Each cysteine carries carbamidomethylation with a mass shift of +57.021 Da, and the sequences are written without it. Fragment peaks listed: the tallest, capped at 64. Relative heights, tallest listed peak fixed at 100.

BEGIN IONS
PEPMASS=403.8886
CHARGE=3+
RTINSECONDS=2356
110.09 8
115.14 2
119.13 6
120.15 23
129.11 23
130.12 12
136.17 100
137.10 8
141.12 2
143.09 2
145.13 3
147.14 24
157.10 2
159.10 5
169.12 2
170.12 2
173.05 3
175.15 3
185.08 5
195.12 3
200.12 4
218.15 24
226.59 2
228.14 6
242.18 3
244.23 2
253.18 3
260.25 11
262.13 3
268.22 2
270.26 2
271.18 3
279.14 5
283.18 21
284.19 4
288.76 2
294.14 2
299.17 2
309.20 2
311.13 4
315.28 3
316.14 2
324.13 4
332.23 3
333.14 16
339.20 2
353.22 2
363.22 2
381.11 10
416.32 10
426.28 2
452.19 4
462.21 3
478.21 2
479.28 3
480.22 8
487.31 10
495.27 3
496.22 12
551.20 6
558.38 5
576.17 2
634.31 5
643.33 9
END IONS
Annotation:
mz,ion
110.09,Imm-H
129.11,y1-H2O+
147.14,y1+
159.10,a2+
169.12,b2-H2O+
242.18,y2-H2O+
260.25,y2+
324.13,b3+
381.11,b4+
416.32,y4+
462.21,b5-H2O+
480.22,b5+
487.31,y5+
551.20,b6+
558.38,y6+
Assignment: ADHGVATAAGVLK (prob. 99%)
Mods: none
Molecular formula: C52H88N16O17
Monoisotopic mass: 1208.6513 Da
Precursor mass error: -6.1 ppm
Bond coverage: 9 of 12
Organism: Prymnesium parvum

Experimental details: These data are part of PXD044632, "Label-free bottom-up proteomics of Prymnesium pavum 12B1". Sample species: Prymnesium parvum. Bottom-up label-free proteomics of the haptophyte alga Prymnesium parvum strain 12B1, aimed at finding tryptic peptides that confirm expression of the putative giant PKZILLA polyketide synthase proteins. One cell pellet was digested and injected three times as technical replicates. The sample: strain: 12B1; material: lyophilized cell pellet; extract: tryptic peptides (urea/SDS lysate). Digest: trypsin. Spectra were acquired by HCD fragmentation; the instrument was Orbitrap Fusion. MS2 resolution: low (0.5 m/z tolerance).